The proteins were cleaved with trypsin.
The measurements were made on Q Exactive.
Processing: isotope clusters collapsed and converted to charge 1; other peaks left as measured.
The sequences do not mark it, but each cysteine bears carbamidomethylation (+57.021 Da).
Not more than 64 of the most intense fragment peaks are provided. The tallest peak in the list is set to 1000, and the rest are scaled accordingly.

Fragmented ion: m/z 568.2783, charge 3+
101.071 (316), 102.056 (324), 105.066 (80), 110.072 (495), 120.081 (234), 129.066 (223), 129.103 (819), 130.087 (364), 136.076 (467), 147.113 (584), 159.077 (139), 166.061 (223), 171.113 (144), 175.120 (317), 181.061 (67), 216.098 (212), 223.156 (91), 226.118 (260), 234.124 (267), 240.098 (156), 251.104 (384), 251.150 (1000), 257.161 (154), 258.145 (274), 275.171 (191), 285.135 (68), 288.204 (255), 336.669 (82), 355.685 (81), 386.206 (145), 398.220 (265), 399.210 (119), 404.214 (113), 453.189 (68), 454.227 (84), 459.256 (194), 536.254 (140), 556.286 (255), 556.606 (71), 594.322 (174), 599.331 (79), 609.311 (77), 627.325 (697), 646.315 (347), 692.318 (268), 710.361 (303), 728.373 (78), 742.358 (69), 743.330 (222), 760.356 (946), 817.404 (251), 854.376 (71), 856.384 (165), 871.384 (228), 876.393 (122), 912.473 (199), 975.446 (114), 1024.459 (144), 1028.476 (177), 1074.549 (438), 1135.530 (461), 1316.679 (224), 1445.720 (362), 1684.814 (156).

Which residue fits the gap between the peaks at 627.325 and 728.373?
Here the gap is 101.048, a match for threonine (T) with its residue mass of 101.048.

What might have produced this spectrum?
1. LHFSAATSQNNQEQK 0.99

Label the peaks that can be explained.
Imm-Q 101.071 | Imm-E 102.056 | Imm-H 110.072 | Imm-F 120.081 | y1-H2O 129.103 | y1-NH3 130.087 | y1 147.113 | int SA 159.077 | int SQ 216.098 | a2 223.156 | b4-H2O++ 234.124 | b2 251.150 | y2-H2O 257.161 | y2-NH3 258.145 | y2 275.171 | int HF 285.135 | b7-H2O++ 355.685 | y3-H2O 386.206 | b3 398.220 | y3 404.214 | b5 556.286 | a6 599.331 | b6-H2O 609.311 | b6 627.325 | y5 646.315 | b7-H2O 710.361 | b7 728.373 | y6-NH3 743.330 | y6 760.356 | y7-NH3 871.384 | y8 975.446

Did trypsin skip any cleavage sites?
Count: 0.

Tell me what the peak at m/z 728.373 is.
The signal at m/z 728.373 is annotated b7: the first 7 residues (LHFSAAT), charge 1+.